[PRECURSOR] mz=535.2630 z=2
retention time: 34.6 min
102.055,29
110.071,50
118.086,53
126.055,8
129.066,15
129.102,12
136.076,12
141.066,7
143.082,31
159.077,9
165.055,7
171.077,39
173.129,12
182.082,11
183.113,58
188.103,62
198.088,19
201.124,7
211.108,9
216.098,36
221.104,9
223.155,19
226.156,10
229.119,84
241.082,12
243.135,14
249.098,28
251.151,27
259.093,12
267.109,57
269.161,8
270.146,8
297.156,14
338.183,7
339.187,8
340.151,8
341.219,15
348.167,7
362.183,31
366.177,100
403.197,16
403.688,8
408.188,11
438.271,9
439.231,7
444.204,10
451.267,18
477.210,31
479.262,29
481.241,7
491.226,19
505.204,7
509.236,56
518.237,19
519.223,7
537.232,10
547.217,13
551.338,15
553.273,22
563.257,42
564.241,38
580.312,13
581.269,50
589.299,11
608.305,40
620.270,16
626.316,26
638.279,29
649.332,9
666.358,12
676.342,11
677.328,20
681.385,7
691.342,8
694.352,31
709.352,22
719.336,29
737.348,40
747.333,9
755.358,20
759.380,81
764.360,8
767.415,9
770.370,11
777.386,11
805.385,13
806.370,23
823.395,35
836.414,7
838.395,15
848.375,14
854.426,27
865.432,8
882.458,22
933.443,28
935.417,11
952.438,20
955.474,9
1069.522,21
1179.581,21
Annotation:
102.055	imm E
110.071	imm H
118.086	y_1
188.103	a_2
198.088	b_2-H2O
216.098	b_2
229.119	y_2-H2O
297.156	b_3-H2O
348.167	internal VEH-H2O
366.177	internal VEH
403.197	b_7-H2O++
403.688	b_7-NH3++
479.262	internal VEHI
509.236	internal EHIE
553.273	a_5
563.257	b_5-H2O
564.241	b_5-NH3
581.269	b_5
608.305	y_5-H2O
626.316	y_5
666.358	a_6
676.342	b_6-H2O
677.328	b_6-NH3
694.352	b_6
737.348	y_6-H2O
755.358	y_6
805.385	b_7-H2O
806.370	b_7-NH3
823.395	b_7
836.414	y_7-H2O
854.426	y_7
935.417	b_8-NH3
952.438	b_8
955.474	y_8
1069.522	prec
Match: NTVEHIEEV (99%)
Mods: none | Calculated mass: 1068.5088 Da | Mass error: +2.5 ppm | Matched intensity: 50% | Bonds covered: 8 of 8 | From protein: Grainyhead-like protein 3 homolog (GRHL3, Q8TE85) | Precursor neutral mass: 1068.511 Da

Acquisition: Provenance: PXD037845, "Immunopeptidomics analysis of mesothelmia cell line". Sample: Homo sapiens. No protease step here; the peptides were measured undigested. Run on Orbitrap Fusion.